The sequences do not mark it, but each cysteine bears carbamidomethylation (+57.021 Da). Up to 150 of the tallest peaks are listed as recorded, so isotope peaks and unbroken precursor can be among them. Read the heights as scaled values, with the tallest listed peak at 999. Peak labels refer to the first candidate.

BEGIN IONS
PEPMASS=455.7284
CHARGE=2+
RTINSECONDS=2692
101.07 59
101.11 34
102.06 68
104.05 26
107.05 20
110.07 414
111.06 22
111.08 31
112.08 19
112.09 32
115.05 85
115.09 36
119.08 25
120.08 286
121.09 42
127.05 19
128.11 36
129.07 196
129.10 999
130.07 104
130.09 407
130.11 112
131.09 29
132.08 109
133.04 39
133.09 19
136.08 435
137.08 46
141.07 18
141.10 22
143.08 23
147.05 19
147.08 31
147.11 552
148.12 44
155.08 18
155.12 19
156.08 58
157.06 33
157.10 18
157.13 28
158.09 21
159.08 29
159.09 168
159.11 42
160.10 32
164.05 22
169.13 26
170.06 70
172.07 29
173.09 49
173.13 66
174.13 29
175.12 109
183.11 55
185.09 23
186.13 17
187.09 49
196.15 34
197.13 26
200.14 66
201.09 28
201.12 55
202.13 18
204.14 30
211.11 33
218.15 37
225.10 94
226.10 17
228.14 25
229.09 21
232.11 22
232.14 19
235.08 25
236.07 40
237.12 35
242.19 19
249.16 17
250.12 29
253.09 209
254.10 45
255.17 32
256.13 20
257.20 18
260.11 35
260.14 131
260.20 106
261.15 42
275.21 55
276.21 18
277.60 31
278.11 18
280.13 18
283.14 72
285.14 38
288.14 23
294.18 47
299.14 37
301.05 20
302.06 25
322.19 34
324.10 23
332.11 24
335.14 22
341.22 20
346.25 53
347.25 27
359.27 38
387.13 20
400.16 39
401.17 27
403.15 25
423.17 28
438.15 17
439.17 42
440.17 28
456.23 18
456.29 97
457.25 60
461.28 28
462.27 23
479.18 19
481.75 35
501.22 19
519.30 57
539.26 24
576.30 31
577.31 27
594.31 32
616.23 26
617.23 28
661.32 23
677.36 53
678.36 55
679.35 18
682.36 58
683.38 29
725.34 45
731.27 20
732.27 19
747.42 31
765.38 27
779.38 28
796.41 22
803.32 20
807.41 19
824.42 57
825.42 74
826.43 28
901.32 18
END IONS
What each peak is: 147.11 [y1], 260.20 [y2], 359.27 [y3], 519.30 [y4], 682.36 [y5], 796.41 [y6], 115.05 [b2], 229.09 [b3], 129.10 [y1-H2O], 130.09 [y1-NH3], 242.19 [y2-H2O], 779.38 [y6-NH3], 335.14 [int GNY], 423.17 [int YCV], 438.15 [int NYC], 101.11 [immonium K], 133.04 [immonium C(cam)], 136.08 [immonium Y], 130.11 [y1-H2O iso1], 131.09 [y1-NH3 iso1], 137.08 [immonium Y iso1], 148.12 [y1 iso1]
Peptide call: GGNYCVLK
Probability: 0.99
Close rivals: none
Mods: only the fixed ones
Molecular formula: C39H63N11O12S
Theoretical neutral mass: 909.4378 Da
Precursor error: +4.8 ppm
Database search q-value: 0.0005
Source protein: Bifunctional purine biosynthesis protein ATIC (A0A8R2HNV9)
Location: 357-364
Taxon: Bombyx mori
Stretches of unproven order: none
Probable co-eluting peptide: TWDHFTDDAKK, 3+, precursor 455.22. Ions: 275.21 [y2], 288.14 [b2], 346.25 [y3], 461.28 [y4], 576.30 [y5], 677.36 [y6], 824.42 [y7]

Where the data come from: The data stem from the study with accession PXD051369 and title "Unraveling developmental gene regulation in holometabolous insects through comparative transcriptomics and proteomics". The sample is from Bombyx mori. Experimental condition: material: whole animal; time: egg, freshly laid (white); stage: egg. Cleavage enzyme: trypsin. The instrument in this experiment was Orbitrap Exploris 480; ions were fragmented by HCD.